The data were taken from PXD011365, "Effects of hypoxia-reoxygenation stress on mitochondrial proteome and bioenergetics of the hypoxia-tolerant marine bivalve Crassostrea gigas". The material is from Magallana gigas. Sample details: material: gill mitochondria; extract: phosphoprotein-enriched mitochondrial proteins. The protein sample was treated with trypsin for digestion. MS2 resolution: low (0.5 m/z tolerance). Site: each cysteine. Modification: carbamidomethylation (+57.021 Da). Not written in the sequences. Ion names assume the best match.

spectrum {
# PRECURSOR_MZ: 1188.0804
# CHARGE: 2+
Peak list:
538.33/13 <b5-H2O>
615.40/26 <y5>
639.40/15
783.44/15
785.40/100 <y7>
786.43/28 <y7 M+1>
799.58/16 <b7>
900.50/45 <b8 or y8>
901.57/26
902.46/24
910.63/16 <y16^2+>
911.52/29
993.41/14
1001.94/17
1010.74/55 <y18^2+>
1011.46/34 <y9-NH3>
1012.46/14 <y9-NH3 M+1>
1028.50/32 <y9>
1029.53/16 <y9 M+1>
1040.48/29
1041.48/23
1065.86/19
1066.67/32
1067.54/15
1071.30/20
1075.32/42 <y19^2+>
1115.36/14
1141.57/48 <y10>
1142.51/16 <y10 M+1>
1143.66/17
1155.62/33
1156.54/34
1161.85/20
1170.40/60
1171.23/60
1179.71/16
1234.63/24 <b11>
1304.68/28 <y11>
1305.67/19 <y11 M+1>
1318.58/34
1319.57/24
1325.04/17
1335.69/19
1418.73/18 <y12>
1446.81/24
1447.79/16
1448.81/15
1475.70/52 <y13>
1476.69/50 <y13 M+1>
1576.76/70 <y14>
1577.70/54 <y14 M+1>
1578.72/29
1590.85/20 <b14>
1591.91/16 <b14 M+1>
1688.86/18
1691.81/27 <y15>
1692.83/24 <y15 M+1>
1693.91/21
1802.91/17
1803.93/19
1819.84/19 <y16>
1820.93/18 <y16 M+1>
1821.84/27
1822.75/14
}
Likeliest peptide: LLETVQDTGNYLQN[Deamidated]GLHEMAK
Reliability: firm
Molecular formula: C102H163N27O36S
Calculated mass: 2374.1475 Da
Backbone bonds with an ion: 12 of 20
Source protein: (S)-3-amino-2-methylpropionate transaminase (CGI_10025808, K1QXS3)
Residues: 346-366
Organism: Magallana gigas
Neutral mass: 2374.146 Da
Residues whose order the peaks leave open: T4-V5, Q13-N14, G15-L16, H17-K21